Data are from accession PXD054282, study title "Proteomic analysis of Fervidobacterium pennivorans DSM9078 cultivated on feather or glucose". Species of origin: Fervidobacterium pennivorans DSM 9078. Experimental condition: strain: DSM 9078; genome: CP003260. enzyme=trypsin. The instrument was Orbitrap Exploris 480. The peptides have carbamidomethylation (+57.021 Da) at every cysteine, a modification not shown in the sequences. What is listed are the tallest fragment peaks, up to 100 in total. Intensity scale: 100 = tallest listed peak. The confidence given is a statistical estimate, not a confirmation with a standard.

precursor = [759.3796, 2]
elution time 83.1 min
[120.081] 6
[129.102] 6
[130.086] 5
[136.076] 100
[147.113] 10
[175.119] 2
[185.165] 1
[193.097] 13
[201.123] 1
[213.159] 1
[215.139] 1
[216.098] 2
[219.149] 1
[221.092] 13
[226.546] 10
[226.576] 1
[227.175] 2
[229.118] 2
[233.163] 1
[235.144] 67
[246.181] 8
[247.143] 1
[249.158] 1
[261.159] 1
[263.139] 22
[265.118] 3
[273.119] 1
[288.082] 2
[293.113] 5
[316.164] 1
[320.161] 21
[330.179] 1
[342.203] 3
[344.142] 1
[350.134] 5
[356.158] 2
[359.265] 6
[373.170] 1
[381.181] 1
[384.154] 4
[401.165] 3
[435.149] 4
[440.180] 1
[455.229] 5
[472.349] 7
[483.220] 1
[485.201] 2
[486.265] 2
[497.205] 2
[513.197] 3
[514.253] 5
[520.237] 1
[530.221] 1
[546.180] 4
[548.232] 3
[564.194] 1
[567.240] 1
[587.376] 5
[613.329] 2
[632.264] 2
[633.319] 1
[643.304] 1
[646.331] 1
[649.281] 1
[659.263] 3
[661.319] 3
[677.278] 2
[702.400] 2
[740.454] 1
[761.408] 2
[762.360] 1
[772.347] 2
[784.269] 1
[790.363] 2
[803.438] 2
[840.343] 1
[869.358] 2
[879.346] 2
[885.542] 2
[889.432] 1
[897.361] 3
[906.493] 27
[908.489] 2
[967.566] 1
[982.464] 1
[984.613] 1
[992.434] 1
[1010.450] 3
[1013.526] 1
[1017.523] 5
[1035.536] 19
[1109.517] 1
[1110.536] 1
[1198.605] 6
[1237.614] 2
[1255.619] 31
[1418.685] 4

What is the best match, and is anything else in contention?
VYGYEFGDDLLVK
Match confidence: confident, 99%
Could also be: none close

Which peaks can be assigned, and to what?
imm. F at 120.081; y1-H2O at 129.102; y1-NH3 at 130.086; imm. Y at 136.076; y1 at 147.113; LV-CO internal at 185.165; YG-CO internal at 193.097; DL-CO internal at 201.123; LV internal at 213.159; YG internal at 221.092; LL internal at 227.175; DL internal at 229.118; a2 at 235.144; y2 at 246.181; b2 at 263.139; YE-CO internal at 265.118; GDD internal at 288.082; YE internal at 293.113; b3 at 320.161; DLL internal at 342.203; DDL internal at 344.142; GYE internal at 350.134; y3 at 359.265; YGY internal at 384.154; GDDL internal at 401.165; FGDD internal at 435.149; YEF internal at 440.180; a4 at 455.229; y4 at 472.349; b4 at 483.220; GYEF internal at 497.205; YGYE internal at 513.197; y5 at 587.376; y6 at 702.400; y8 at 906.493; y9-H2O at 1017.523; y9 at 1035.536; y10 at 1198.605; y11-H2O at 1237.614; y11 at 1255.619; y12 at 1418.685